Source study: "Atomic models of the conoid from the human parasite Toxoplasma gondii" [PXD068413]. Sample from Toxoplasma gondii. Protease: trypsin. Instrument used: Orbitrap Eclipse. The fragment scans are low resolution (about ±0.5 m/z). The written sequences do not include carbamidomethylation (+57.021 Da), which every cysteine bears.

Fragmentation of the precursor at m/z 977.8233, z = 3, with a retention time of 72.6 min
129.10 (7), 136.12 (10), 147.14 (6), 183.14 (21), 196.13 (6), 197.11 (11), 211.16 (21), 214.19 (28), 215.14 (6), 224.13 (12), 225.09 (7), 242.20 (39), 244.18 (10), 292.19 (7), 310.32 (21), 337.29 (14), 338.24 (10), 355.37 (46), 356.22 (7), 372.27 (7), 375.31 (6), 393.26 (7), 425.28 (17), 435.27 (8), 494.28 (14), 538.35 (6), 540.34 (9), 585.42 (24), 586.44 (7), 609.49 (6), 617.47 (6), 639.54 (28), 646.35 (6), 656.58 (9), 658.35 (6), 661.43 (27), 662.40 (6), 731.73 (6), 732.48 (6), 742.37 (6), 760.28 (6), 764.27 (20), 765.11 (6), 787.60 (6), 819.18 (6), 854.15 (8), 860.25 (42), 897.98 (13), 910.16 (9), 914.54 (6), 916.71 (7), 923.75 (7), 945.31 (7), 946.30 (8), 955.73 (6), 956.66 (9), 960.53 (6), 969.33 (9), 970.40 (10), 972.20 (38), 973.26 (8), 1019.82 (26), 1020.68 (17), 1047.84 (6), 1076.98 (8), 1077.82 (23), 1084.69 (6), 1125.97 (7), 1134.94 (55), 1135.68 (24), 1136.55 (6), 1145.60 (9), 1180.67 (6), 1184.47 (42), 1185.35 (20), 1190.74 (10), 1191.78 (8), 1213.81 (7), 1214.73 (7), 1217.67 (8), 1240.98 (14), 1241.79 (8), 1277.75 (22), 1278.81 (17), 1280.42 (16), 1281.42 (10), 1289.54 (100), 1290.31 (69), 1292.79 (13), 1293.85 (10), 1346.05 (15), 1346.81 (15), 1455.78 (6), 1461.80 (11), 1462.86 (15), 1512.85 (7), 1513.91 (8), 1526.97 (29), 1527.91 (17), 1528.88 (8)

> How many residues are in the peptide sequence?
Peptide length = 25 residues.

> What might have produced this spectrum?
QLLPLVDDGYYQPSESRPPTHLDYK - confident, 99%

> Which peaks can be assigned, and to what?
ion	m/z
imm Y	136.12
y1	147.14
a2	214.19
b2	242.20
y2-H2O	292.19
y2	310.32
b3-H2O	337.29
b3	355.37
b3 M+1	356.22
y3	425.28
b4-NH3	435.27
y4	538.35
b11++	639.54
y5-NH3	658.35
y16+++	661.43
y13++	764.27
b15++	860.25
p-H2O+++	972.20
y17++	1019.82
y18++	1076.98
y19++	1134.94
y20++	1184.47
y10	1213.81
y21++	1240.98
b11	1277.75
b11 M+1	1278.81
y22-H2O++	1280.42
y22++	1289.54
y23++	1346.05
y13	1526.97
y13 M+1	1527.91

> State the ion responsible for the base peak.
m/z 1289.54: y22++, the last 22 residues (PLVDDGYYQPSESRPPTHLDYK), charge 2+.